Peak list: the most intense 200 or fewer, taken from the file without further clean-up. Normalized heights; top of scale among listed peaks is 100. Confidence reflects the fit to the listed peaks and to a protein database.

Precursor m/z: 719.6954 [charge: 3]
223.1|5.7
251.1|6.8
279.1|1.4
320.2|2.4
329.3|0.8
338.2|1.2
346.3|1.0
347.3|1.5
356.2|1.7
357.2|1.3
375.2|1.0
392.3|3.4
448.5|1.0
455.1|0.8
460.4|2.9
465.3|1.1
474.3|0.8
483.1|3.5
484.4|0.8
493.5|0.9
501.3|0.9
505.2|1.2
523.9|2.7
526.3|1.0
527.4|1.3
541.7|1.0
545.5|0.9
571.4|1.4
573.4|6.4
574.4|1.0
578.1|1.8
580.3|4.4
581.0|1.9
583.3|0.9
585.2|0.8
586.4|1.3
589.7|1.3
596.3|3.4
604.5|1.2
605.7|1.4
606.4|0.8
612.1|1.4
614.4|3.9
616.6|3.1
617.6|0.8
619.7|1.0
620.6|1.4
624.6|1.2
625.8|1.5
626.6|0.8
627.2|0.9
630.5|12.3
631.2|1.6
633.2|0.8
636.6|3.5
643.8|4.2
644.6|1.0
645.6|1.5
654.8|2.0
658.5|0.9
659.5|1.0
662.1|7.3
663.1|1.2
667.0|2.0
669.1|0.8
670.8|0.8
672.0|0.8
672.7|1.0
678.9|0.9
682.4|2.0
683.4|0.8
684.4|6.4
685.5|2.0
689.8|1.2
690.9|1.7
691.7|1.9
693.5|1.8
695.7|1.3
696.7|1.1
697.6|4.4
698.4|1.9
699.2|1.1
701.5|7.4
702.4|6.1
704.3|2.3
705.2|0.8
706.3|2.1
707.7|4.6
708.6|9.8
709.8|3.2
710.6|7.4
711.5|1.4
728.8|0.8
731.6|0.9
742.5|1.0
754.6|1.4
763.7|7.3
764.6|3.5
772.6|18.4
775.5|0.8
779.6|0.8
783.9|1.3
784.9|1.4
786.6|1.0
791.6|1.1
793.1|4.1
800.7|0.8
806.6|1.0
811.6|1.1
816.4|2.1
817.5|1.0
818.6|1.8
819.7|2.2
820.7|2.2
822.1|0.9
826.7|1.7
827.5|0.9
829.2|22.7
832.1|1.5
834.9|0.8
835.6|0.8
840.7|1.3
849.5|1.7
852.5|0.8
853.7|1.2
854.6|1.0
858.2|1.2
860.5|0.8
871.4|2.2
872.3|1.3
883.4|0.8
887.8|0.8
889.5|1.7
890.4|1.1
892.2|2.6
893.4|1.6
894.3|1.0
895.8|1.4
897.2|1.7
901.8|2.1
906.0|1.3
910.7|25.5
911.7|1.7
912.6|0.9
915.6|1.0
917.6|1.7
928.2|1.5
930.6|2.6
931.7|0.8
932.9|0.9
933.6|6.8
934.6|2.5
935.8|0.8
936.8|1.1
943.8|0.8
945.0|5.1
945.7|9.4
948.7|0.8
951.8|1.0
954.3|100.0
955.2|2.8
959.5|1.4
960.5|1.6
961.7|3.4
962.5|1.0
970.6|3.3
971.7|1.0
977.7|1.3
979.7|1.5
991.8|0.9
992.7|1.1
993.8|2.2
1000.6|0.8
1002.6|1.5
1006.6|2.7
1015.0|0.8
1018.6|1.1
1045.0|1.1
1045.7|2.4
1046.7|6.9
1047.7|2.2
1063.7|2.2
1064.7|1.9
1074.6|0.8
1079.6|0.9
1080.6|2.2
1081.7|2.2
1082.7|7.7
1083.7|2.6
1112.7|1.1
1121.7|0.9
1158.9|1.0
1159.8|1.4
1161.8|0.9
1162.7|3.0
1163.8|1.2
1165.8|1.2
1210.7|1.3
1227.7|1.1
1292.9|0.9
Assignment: SYSYLQEKLDNNEIIEAK - almost certain
Modified residues: none | Molecular formula: C95H149N23O34 | Monoisotopic mass: 2156.0637 Da | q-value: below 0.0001 | Protein: Small ribosomal subunit protein bS1 (rpsA, Q99U14) | Species: Staphylococcus aureus | Precursor neutral mass: 2156.064 Da | Stretches of unproven order: S1-Y2, K8-D10, N12-E13, I15-E16, A17-K18
Peaks accounted for: 223.1 -> a(2); 251.1 -> b(2); 320.2 -> b(3)-H2O; 460.4 -> y(4); 483.1 -> b(4)-H2O; 573.4 -> y(5); 574.4 -> y(5) 13C; 596.3 -> b(5)-H2O; 630.5 -> y(16)-H2O+++; 643.8 -> y(11)++; 684.4 -> y(6)-H2O; 685.5 -> y(6)-H2O 13C; 708.6 -> y(12)++; 772.6 -> y(13)++; 816.4 -> y(7); 817.5 -> y(7) 13C; 829.2 -> y(14)++; 871.4 -> b(7); 872.3 -> b(7) 13C; 910.7 -> y(15)++; 930.6 -> y(8); 931.7 -> y(8) 13C; 954.3 -> y(16)++; 970.6 -> b(16)++

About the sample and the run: Organism(s): Staphylococcus aureus subsp. aureus str. Newman. The sample: strain: Newman; material: cells; medium: chemically defined medium without methionine; treatment: methionine addition after methionine deprivation; dose: 10 mM methionine; time: 240 min after methionine addition; method: Orbitrap Elite, label-free. For digestion, trypsin was used. Fragmentation = CID. Low-resolution MS/MS; allow 0.5 m/z on fragment masses.